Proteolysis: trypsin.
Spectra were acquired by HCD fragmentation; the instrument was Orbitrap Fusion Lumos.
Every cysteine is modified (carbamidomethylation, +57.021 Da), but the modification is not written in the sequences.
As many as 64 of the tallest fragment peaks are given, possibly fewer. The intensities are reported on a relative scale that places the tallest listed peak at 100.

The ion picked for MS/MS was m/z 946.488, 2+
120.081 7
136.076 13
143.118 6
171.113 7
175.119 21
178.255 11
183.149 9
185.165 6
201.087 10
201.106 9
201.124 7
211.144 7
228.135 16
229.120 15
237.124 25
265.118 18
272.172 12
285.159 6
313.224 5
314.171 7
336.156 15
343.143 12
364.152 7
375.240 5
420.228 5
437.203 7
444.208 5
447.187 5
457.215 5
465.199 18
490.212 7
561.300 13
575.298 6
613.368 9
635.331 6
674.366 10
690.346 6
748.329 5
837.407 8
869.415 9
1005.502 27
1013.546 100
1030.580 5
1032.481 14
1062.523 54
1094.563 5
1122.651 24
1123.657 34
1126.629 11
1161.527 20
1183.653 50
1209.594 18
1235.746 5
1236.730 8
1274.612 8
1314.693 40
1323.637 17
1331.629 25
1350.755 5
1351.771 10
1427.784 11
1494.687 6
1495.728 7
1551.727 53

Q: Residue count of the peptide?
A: A total of 17 residues.

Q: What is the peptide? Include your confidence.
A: TYAEIMGLPLEVAMTPR - confident, 99%

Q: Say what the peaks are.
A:
mz,ion
1013.546,y9
1183.653,y11
1314.693,y12
237.124,a2
175.119,y1
265.118,b2
465.199,b4
336.156,b3
136.076,imm. Y
272.172,y2
1427.784,y13
1126.629,y10
674.366,y6
437.203,a4
314.171,int AEI
364.152,int YAE
575.298,y5
447.187,b4-18
748.329,b7-18

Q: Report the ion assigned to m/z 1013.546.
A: m/z 1013.546 corresponds to y9, i.e. the last 9 residues (PLEVAMTPR), charge 1+.

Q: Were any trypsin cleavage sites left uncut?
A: No.

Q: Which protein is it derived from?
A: Flagellar biosynthesis protein FlhF (Moth_0791, Q2RKD0), residues 239 to 255; it is shared, with other genes numbering 1.